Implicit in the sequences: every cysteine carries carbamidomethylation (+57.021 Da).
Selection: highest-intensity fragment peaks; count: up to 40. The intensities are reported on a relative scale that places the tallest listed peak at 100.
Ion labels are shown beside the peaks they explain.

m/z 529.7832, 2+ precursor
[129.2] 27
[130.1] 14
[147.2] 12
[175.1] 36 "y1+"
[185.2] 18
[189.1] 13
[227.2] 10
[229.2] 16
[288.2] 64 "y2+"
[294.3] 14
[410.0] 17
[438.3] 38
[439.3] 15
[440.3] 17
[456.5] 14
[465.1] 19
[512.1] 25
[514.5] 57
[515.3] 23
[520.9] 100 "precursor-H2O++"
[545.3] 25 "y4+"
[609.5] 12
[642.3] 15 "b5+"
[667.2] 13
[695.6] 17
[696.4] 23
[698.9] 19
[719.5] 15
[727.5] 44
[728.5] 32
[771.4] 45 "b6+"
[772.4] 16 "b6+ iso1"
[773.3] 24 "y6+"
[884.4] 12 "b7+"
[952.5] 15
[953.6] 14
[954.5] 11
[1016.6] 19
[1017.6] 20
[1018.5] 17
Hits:
  [Acetyl]-SRLDQELR | outside chance

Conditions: The sample originates from Danio rerio. The sample: material: extracellular vesicles. Proteins were proteolysed with trypsin. Instrument used: LTQ Orbitrap. Fragmentation used: HCD. The fragment scans are low resolution (about ±0.5 m/z).